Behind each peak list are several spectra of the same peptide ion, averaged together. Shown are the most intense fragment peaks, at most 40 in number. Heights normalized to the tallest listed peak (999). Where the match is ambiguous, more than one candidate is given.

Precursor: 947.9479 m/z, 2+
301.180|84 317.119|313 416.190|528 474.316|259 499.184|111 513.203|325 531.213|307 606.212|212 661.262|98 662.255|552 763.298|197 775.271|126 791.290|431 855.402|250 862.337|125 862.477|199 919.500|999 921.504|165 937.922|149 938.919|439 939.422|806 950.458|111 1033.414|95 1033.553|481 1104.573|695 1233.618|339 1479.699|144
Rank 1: GQMVDMEANGTEGTTLLK 0.99
Modifications: none
Calculated mass: 1893.8812 Da
Explained intensity: 88%
Cleavages seen: 10 of 17
Order taken from the database: G1-Q2, T11-T14, T15-K18
Marked peaks: 317.119 = b3; 416.190 = b4; 474.316 = y4; 513.203 = b5-H2O; 531.213 = b5; 662.255 = b6; 763.298 = a7; 791.290 = b7; 855.402 = y16++; 862.337 = b8; 862.477 = y8; 919.500 = y9; 938.919 = precursor-H2O++; 939.422 = precursor-NH3++; 1033.414 = b10; 1033.553 = y10; 1104.573 = y11; 1233.618 = y12; 1479.699 = y14

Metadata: The sample was sourced from Zea mays. Fragmentation by CID.